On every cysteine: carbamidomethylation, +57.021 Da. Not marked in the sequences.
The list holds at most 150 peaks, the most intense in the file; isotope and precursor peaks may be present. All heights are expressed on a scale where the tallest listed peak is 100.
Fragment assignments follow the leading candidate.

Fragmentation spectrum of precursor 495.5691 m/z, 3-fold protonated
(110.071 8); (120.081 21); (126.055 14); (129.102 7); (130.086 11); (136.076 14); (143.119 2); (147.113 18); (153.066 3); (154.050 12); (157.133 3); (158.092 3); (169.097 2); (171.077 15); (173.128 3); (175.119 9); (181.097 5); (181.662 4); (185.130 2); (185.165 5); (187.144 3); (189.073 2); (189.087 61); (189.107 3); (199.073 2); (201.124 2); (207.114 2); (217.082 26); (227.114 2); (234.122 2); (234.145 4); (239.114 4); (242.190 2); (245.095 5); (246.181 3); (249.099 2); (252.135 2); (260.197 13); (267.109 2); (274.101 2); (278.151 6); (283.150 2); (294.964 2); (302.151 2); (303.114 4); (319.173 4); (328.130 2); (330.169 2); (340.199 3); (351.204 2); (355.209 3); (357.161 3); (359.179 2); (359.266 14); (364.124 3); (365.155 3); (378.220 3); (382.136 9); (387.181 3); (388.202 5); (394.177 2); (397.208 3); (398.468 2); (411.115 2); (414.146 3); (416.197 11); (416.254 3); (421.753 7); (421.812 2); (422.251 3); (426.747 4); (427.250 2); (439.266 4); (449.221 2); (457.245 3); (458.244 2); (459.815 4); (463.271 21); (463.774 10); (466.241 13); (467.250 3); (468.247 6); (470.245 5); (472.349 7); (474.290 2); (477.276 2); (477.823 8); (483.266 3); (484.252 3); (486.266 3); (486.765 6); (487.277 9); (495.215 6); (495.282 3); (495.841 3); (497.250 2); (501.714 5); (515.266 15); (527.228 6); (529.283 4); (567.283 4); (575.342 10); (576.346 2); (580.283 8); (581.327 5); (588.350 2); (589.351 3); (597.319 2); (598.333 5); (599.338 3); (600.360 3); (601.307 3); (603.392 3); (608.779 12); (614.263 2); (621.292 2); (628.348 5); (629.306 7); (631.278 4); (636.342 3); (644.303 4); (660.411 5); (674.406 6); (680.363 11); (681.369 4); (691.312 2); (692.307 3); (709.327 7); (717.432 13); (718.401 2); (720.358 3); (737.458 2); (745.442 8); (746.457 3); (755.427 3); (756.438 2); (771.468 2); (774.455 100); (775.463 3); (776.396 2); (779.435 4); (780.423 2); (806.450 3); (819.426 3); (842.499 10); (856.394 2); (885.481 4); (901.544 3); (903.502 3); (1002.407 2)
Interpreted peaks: 175.119 is y_1 +R | 319.173 is y_3 +GS | 580.283 is y_5 +NF | 709.327 is y_6 +E | 856.394 is y_7 +F | 416.197 is y_10+++ +VQY | 239.114 is b_2 +HT | 466.241 is b_4 +VQ | 629.306 is b_5 +Y | 158.092 is y_1-NH3 | 691.312 is y_6-H2O | 692.307 is y_6-NH3 | 601.307 is a_5 | 110.071 is immonium H | 120.081 is immonium F | 136.076 is immonium Y
Best match: HTVQYFENFGSR [high]
PTMs: none
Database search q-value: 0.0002
Organism: Mycobacterium tuberculosis
Measured neutral mass: 1483.685 Da
Order not fixed by the main ion series: H1-T2, V3-Q4, N8-F9, G10-S11
Another precursor seems to contribute: M[Oxidation]PAVTDLVK/2 at m/z 495.27, with 147.113 is y_1 | 245.095 is b_2 | 246.181 is y_2 | 359.266 is y_3 | 474.290 is y_4 | 575.342 is y_5 | 631.278 is b_6 | 674.406 is y_6 | 745.442 is y_7 | 842.499 is y_8

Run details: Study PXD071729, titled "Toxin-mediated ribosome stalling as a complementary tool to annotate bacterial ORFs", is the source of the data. The sample was obtained from Mycobacterium tuberculosis H37Rv. Digested with trypsin. Analysis was carried out on Orbitrap Eclipse.